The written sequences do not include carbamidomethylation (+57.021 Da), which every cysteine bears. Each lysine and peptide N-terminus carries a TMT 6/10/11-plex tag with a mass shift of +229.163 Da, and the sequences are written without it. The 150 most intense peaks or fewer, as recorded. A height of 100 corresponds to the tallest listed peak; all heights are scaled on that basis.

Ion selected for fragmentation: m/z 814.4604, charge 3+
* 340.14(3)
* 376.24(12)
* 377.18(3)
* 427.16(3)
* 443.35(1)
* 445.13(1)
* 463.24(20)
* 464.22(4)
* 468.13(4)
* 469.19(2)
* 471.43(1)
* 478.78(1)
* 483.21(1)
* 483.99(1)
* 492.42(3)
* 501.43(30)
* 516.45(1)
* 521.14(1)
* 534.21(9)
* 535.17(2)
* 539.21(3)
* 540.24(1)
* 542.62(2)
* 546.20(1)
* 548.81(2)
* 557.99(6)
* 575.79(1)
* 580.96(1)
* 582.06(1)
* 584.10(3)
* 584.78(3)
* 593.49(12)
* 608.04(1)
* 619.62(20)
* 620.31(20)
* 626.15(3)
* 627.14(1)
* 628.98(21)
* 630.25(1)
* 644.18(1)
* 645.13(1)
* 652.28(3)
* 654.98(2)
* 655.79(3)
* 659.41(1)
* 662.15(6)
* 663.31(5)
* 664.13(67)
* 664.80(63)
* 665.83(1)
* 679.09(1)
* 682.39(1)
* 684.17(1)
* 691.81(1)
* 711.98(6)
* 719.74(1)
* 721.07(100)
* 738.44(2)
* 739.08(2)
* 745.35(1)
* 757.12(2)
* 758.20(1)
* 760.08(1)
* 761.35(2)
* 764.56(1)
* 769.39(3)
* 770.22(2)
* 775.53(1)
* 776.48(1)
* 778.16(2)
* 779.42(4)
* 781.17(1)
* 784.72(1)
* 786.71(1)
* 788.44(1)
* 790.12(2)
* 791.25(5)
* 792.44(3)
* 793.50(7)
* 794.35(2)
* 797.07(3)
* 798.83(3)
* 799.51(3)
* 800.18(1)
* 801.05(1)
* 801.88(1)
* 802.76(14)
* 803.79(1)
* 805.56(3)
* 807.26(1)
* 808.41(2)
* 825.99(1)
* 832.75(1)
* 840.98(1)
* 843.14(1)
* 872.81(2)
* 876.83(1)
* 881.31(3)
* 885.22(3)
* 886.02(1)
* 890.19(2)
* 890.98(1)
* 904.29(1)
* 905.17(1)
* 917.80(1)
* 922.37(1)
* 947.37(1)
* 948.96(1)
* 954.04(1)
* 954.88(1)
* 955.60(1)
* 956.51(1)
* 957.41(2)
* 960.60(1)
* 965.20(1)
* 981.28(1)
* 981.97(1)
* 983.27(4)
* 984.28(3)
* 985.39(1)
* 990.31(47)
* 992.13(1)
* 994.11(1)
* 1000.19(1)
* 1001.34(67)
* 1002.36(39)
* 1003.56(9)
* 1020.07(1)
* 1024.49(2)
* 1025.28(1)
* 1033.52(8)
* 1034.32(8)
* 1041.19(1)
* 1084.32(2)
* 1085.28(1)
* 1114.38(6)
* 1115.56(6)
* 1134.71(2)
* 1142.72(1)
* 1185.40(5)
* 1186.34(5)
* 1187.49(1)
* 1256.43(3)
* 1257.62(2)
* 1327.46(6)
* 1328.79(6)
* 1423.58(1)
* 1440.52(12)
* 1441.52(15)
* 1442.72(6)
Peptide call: EVGELQAQTAALPLEQASK (confidence 99%)
Monoisotopic mass: 2440.3579 Da
Backbone bonds with an ion: 11 of 18
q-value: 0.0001
Measured neutral mass: 2440.359 Da
Order not fixed by the main ion series: E1-L5, A7-Q8, T9-A11
Annotated peaks:
- 376.24: y1
- 463.24: y2
- 534.21: y3
- 662.15: y4
- 791.25: y5
- 1001.34: y7
- 501.43: y7^2
- 1114.38: y8
- 757.12: b5
- 885.22: b6
- 1084.32: b8
- 1327.46: b11
- 664.13: b11^2
- 1440.52: b12
- 721.07: b12^2
- 769.39: b13^2
- 990.31: b17^2
- 1033.52: b18^2
- 626.15: b4-H2O
- 593.49: y9^2 or b9^2
- 619.62: b10-H2O^2 or y10-H2O^2
- 628.98: y10^2 or b10^2
- 377.18: y1 isotope
- 464.22: y2 isotope
- 535.17: y3 isotope
- 627.14: b4-H2O isotope
- 758.20: b5 isotope
- 792.44: y5 isotope
- 1002.36: y7 isotope
- 1085.28: b8 isotope

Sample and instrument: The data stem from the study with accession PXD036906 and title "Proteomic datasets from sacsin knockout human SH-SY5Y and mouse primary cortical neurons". Sample: Mus musculus. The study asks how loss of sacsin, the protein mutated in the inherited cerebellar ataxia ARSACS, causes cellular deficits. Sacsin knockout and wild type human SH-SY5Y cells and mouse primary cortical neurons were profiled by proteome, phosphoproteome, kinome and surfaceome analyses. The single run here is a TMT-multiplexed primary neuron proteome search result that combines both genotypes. Proteolysis was carried out with trypsin. The fragmentation method was CID. Expect fragment mass errors of up to 0.5 m/z.